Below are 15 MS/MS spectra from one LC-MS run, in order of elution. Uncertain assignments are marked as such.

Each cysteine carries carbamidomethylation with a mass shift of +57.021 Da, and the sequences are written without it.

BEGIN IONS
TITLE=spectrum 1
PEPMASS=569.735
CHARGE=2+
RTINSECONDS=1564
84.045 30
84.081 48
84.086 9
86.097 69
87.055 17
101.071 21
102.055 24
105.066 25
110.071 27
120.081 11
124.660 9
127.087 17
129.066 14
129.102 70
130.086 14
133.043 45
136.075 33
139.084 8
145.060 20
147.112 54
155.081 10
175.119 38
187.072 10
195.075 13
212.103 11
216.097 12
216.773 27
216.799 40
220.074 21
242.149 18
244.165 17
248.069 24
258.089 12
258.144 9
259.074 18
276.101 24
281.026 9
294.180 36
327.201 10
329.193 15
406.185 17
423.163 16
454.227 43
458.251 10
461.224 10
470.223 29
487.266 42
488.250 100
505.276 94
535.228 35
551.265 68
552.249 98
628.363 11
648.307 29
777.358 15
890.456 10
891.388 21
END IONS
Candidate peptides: {"CSNELECAR": "95%"}
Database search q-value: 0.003
Annotated peaks:
84.045  imm(E-H2O)
86.097  imm(L/I)
87.055  imm(N)
102.055  imm(E)
133.043  a1
175.119  y1
220.074  a2
248.069  b2
406.185  y3
535.228  y4
648.307  y5
777.358  y6
891.388  y7

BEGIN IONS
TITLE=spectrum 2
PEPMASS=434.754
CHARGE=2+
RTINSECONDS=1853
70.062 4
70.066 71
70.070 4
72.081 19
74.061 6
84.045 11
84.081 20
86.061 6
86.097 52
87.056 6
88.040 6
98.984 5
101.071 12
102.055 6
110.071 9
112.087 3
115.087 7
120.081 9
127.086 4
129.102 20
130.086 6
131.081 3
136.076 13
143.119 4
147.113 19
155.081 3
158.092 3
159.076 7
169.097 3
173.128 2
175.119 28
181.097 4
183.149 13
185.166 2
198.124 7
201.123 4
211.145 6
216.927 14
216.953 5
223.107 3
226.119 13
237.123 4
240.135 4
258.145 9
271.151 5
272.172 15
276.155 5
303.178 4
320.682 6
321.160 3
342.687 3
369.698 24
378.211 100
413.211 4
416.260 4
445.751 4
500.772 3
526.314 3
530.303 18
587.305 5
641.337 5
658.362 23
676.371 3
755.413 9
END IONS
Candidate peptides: {"LPQNLQR": "98%"}
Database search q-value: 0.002
Annotated peaks:
70.066  imm(P)
84.045  imm(Q-NH3)
86.097  imm(L/I)
87.056  imm(N)
101.071  imm(Q)
112.087  imm(R-NH3)
158.092  y1-NH3
175.119  y1
183.149  a2
198.124  internal PQ-CO
211.145  b2
226.119  internal PQ
303.178  y2
369.698  y6-NH3(2+)
378.211  y6(2+)
416.260  y3
530.303  y4
641.337  y5-NH3
658.362  y5
676.371  b6-H2O
755.413  y6

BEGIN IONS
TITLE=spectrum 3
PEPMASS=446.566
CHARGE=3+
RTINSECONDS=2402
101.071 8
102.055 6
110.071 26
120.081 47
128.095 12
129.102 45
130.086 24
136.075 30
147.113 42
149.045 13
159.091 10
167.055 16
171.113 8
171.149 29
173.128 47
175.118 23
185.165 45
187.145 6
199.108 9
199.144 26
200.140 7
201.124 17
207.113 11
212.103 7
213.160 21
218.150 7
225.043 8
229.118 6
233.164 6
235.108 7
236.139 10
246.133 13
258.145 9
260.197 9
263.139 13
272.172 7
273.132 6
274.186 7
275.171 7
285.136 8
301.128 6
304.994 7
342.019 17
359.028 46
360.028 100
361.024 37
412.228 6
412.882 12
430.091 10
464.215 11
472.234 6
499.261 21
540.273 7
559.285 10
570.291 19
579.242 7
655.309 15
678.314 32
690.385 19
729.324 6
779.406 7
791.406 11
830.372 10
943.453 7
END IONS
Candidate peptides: {"TPNIDNLASHGAK": "99%"}
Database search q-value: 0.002
Annotated peaks:
110.071  imm(H)
129.102  y1-H2O
130.086  y1-NH3
147.113  y1
171.113  a2
199.108  b2
200.140  y2-H2O
201.124  y2-NH3
218.150  y2
258.145  y3-NH3
275.171  y3
412.228  y4
412.882  y12(3+)
499.261  y5
570.291  y6
655.309  b6
779.406  y8-H2O

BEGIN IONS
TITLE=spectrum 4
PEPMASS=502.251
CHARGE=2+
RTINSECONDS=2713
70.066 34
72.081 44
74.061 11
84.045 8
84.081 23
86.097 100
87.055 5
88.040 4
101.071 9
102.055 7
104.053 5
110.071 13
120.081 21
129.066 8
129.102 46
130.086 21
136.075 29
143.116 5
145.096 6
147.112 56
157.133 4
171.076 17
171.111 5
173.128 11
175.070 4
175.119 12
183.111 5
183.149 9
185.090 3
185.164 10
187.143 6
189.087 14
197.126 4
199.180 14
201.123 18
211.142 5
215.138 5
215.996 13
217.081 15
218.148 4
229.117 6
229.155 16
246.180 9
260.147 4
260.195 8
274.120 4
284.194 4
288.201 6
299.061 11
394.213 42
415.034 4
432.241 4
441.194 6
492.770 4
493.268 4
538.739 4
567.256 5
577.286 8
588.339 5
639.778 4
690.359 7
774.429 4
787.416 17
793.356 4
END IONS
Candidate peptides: {"TDPLDDVTK": "60%"}
Annotated peaks:
70.066  imm(P)
72.081  imm(V)
74.061  a1
84.081  imm(K-NH3)
86.097  imm(L/I)
88.040  imm(D)
129.102  y1-H2O
130.086  y1-NH3
147.112  y1
173.128  internal VT-CO
183.111  internal VT-H2O
183.149  internal PL-CO
189.087  a2
201.123  internal VT
211.142  internal PL
217.081  b2
229.117  internal LD
394.213  y7(2+)
441.194  internal DPLD
577.286  y5
690.359  y6
787.416  y7

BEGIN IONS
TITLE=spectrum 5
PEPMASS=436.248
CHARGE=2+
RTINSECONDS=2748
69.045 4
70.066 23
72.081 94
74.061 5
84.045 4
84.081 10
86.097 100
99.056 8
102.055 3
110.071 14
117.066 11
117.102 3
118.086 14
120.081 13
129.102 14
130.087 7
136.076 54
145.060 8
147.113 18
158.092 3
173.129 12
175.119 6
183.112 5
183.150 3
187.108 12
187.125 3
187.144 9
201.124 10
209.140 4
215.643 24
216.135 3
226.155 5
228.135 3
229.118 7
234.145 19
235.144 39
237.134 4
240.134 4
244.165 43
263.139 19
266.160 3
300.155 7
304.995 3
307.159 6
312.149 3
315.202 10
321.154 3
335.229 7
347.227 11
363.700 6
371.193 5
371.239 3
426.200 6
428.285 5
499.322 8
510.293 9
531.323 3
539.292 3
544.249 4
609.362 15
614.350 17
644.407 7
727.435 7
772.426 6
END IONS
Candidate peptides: {"GSLDALAPK": "99%"}
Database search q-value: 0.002
Annotated peaks:
70.066  imm(P)
84.081  imm(K-NH3)
86.097  imm(L/I)
117.066  a2
129.102  y1-H2O
130.087  y1-NH3
145.060  b2
147.113  y1
226.155  y2-H2O
240.134  b3-H2O
244.165  y2
300.155  internal LDA
315.202  y3
371.193  internal DALA
426.200  b5-H2O
428.285  y4
499.322  y5
614.350  y6
727.435  y7

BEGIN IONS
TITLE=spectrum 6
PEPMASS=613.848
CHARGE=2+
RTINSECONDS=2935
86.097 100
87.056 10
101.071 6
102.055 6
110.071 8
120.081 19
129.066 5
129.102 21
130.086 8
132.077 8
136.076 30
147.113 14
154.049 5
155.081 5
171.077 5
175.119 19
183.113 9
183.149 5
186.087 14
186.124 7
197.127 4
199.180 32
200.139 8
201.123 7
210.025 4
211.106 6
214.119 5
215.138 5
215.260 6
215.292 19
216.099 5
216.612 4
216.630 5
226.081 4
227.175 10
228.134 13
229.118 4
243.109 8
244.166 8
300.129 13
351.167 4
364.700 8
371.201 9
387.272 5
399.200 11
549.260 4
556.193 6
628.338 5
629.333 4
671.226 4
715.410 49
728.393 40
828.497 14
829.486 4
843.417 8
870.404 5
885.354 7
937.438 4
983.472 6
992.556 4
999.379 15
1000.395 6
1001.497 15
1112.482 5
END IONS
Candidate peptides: none found

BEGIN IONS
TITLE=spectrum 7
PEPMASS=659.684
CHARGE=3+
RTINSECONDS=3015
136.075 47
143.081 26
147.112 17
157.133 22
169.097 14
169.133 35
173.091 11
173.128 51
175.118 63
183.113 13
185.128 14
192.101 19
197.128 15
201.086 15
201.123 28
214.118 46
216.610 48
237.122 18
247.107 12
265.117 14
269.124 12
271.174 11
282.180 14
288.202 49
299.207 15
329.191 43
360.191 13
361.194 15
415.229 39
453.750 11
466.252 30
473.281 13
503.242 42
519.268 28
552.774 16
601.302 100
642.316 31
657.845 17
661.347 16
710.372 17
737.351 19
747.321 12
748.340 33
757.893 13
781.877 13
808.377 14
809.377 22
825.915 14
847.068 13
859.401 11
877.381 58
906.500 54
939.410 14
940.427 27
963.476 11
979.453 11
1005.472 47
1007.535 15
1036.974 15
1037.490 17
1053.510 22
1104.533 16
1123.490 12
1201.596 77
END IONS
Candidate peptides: {"AAAIAQSQTQTPVMIHPGR": "98%"}
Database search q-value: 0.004
Annotated peaks:
143.081  b2
175.118  y1
214.118  b3
329.191  y3
453.750  y8(2+)
466.252  y4
710.372  y6
825.915  y15(2+)
906.500  y8
1007.535  y9

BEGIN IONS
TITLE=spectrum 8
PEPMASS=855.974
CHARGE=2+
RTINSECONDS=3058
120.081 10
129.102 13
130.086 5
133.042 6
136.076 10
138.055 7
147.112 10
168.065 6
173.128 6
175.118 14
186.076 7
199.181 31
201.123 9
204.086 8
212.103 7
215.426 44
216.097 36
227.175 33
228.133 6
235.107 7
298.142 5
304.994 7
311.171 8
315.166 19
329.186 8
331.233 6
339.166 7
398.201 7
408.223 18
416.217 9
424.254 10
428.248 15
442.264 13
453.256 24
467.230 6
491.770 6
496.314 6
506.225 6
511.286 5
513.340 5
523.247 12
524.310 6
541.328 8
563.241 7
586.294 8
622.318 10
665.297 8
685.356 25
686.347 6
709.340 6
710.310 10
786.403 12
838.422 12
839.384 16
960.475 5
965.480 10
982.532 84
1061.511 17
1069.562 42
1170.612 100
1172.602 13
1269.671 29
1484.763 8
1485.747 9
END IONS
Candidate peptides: not identified

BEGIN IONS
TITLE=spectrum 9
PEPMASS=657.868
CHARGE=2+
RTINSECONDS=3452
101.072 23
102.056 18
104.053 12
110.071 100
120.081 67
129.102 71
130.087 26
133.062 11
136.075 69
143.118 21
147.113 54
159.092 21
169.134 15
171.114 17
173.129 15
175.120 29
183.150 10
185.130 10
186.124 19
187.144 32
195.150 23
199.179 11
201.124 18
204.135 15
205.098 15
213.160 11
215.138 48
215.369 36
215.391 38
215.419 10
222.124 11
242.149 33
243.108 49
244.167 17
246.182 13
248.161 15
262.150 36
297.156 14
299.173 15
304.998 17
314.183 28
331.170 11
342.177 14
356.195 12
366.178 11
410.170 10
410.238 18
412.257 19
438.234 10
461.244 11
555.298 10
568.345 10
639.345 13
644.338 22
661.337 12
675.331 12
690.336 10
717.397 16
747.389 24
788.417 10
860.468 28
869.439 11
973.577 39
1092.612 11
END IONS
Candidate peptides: {"AGNVLLTEDGVVK": "90%"}
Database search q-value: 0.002
Annotated peaks:
101.072  a2
102.056  imm(E)
129.102  y1-H2O
130.087  y1-NH3
147.113  y1
243.108  b3
246.182  y2
314.183  a4
342.177  b4
438.234  b5-NH3
568.345  b6
747.389  y7
860.468  y8

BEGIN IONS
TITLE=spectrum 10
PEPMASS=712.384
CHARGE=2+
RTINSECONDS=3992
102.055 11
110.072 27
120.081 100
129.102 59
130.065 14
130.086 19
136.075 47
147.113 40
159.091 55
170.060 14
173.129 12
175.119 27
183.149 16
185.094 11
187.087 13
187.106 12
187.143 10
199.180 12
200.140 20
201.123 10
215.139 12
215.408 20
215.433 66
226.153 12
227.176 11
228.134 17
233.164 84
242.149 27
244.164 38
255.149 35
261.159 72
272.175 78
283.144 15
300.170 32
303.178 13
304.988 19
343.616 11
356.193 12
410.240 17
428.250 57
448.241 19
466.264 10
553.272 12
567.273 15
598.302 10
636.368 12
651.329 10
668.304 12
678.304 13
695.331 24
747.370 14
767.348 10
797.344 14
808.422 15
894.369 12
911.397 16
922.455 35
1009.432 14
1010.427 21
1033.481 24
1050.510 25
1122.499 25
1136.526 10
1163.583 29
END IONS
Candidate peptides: {"FLIQNIQQYEK": "99%"}
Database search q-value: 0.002
Annotated peaks:
102.055  imm(E)
120.081  imm(F)
129.102  y1-H2O
130.086  y1-NH3
136.075  imm(Y)
147.113  y1
233.164  a2
261.159  b2
356.193  internal IQN
567.273  y4
678.304  y5-NH3
695.331  y5
808.422  y6
922.455  y7
1033.481  y8-NH3
1050.510  y8
1163.583  y9

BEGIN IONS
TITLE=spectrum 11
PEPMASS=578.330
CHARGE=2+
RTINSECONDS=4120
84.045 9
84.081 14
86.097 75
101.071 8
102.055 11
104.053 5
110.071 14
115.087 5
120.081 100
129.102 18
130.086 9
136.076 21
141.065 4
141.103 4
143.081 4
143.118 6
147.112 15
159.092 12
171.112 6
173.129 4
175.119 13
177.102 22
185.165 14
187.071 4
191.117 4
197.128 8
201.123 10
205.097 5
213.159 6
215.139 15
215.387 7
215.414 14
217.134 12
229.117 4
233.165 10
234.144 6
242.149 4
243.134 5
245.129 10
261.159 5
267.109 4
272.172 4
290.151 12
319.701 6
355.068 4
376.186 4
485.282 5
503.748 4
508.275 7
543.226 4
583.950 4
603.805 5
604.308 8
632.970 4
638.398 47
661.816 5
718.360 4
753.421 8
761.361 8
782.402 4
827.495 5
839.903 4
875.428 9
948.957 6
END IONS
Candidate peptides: {"AAFIDPGIVPR": "70%"}
Annotated peaks:
86.097  imm(L/I)
115.087  a2
120.081  imm(F)
143.081  b2
175.119  y1
272.172  y2
290.151  b3
319.701  y6(2+)
376.186  internal FID
638.398  y6
753.421  y7

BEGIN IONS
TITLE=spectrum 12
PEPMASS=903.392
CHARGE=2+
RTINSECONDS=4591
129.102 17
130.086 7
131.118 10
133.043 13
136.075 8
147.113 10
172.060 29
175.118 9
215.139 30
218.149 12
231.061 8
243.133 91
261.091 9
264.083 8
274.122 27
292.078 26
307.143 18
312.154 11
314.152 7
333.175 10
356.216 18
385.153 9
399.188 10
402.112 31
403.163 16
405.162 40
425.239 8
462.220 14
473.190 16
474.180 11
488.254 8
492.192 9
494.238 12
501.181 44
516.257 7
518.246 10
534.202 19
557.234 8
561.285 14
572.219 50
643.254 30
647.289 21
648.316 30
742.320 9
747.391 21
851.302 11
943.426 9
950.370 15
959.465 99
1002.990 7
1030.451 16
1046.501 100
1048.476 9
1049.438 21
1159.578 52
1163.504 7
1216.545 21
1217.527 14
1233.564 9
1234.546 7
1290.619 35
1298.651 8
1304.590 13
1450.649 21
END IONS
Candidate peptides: {"MEDTLWSGLTDSYCK": "85%"}
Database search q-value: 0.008
Annotated peaks:
129.102  y1-H2O
130.086  y1-NH3
133.043  imm(C(cam))
136.075  imm(Y)
147.113  y1
261.091  b2
307.143  y2
557.234  y4
943.426  y8
1030.451  y9
1216.545  y10

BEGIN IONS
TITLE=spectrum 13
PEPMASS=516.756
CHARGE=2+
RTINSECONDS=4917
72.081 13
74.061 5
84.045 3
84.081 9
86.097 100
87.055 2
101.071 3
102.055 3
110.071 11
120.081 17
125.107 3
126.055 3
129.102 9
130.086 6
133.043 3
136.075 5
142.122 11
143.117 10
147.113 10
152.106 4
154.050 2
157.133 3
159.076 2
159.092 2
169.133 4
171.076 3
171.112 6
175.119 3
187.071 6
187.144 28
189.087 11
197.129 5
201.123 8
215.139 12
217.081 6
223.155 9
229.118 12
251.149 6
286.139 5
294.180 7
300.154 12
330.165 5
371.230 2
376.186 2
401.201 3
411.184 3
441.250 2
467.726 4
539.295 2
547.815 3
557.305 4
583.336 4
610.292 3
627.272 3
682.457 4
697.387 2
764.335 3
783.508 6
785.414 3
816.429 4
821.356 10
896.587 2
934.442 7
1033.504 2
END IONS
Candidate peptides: {"SEFDLFFK": "45%"}
Annotated peaks:
84.045  imm(E-H2O)
84.081  imm(K-NH3)
86.097  imm(L/I)
102.055  imm(E)
120.081  imm(F)
129.102  y1-H2O
130.086  y1-NH3
147.113  y1
189.087  a2
217.081  b2
294.180  y2
376.186  internal FDL
441.250  y3
816.429  y6

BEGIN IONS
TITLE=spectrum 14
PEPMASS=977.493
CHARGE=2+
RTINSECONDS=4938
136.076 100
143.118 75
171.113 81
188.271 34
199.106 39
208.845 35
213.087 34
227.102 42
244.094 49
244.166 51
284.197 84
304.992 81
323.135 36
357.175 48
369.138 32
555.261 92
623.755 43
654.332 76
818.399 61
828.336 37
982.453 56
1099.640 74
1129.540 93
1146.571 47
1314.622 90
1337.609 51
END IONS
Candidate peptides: {"AVLAGDLGQFNDVVMNYK": "90%"}
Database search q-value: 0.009
Annotated peaks:
136.076  imm(Y)
143.118  a2
171.113  b2
244.094  internal AGD
284.197  b3
357.175  internal LAGD
555.261  y4
654.332  y5
1129.540  y9
1314.622  y11

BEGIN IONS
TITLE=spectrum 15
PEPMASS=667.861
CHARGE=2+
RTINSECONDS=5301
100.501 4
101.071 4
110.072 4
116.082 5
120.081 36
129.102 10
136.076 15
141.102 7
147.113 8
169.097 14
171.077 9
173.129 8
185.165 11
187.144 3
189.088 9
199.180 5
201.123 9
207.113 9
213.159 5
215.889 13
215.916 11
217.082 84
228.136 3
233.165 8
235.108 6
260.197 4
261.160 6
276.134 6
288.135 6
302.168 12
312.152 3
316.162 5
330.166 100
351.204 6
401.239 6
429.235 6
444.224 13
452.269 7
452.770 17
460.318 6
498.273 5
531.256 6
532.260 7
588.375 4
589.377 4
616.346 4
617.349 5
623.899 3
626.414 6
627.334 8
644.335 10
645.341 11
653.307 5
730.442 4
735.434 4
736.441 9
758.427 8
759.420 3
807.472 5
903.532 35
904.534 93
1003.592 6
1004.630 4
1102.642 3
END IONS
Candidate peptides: unidentified

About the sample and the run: The digesting enzyme was trypsin. Acquired on Q Exactive HF-X with HCD.